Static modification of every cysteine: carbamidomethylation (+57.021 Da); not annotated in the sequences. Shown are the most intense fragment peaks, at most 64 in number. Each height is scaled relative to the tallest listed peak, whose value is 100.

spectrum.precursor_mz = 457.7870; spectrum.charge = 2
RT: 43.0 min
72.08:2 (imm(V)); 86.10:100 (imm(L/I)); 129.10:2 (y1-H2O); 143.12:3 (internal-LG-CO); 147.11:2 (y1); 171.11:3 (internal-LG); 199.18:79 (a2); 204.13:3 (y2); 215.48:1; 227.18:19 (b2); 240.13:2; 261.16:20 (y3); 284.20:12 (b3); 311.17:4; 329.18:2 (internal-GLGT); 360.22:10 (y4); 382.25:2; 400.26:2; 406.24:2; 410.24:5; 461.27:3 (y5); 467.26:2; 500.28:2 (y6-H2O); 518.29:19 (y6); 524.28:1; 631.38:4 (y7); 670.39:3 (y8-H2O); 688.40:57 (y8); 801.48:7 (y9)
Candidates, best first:
  LLGLGTVGGK (very strong, 99%)
Mods: none
Bonds covered: 9 of 9
Protein match: Sugar transporter sugar binding protein (FRAAL0960, Q0RS39)
Position in protein: 156-165
Taxon: Frankia alni
Precursor neutral mass: 913.559 Da
Order not shown by the fragments: none

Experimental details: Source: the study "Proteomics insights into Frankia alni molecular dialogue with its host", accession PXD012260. The sample originates from Frankia alni ACN14a. The sample: strain: ACN14a. Protease: trypsin. Acquired on Q Exactive.